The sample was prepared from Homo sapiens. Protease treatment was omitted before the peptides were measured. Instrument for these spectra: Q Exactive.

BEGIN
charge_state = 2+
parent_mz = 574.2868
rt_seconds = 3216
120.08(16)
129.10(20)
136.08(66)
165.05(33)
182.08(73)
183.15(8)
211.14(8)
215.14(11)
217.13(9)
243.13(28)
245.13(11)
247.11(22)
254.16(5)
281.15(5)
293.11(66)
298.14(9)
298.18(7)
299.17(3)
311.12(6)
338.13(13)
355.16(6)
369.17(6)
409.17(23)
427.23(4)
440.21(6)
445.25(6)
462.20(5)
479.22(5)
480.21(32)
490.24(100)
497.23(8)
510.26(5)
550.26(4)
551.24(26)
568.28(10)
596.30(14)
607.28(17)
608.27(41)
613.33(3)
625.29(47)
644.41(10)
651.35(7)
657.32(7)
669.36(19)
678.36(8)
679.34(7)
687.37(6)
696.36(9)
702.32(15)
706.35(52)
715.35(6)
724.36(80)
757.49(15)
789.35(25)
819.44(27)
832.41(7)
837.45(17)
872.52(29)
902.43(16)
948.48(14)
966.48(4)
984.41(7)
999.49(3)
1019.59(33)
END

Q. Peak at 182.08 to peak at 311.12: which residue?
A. The difference is 129.04, which corresponds to glutamate (E), residue mass 129.04.

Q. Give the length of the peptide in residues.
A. 11 residues in total.

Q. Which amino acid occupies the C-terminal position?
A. Tyrosine (Y).

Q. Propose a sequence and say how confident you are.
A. {"QPEAAAGVLEY": "confident, 99%"}

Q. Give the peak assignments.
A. 182.08 [y1], 311.12 [y2], 355.16 [b3], 497.23 [b5], 625.29 [b7], 724.36 [b8], 837.45 [b9], 966.48 [b10], 293.11 [y2-H2O], 338.13 [b3-NH3], 409.17 [b4-NH3], 479.22 [b5-H2O], 480.21 [b5-NH3], 550.26 [b6-H2O], 551.24 [b6-NH3], 607.28 [b7-H2O], 608.27 [b7-NH3], 706.35 [b8-H2O], 819.44 [b9-H2O], 948.48 [b10-H2O], 696.36 [a8], 215.14 [internal LE-CO], 243.13 [internal LE], 298.14 [internal PEA], 299.17 [internal AAGV], 369.17 [internal PEAA], 440.21 [internal PEAAA], 136.08 [immonium Y]

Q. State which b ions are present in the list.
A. b3, b5, b7, b8, b9 and b10.

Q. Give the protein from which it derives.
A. Serine/threonine-protein kinase mTOR (MTOR, P42345), residues 1425 to 1435.

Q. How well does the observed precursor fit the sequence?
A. The theoretical value, m/z 574.2851, yields a relative error of +2.9 ppm.